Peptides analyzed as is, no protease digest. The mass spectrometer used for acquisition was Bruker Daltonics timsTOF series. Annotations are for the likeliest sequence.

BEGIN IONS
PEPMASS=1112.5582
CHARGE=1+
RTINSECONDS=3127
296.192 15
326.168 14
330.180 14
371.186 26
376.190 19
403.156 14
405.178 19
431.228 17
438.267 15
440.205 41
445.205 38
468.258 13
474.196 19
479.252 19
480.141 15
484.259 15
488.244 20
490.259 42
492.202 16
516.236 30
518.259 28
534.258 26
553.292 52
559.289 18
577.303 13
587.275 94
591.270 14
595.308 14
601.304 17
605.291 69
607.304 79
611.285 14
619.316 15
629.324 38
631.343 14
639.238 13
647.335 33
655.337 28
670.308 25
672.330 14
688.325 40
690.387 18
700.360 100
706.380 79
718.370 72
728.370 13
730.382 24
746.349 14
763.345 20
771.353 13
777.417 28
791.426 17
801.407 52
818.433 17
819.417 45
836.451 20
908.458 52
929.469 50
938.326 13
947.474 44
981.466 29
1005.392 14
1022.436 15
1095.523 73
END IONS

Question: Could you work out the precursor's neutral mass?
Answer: In daltons, 1111.551, from (m/z − 1.00728) × 1.

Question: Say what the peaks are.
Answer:
595.308	y5
371.186	b4
518.259	b5
605.291	b6
718.370	b7
819.417	b8
947.474	b9
490.259	y4-H2O
577.303	y5-H2O
981.466	y9-H2O
587.275	b6-H2O
700.360	b7-H2O
801.407	b8-H2O
929.469	b9-H2O
791.426	a8
1095.523	p-NH3
405.178	internal-AADF

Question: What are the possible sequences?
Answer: LAADFSITQF
Certainty: 99%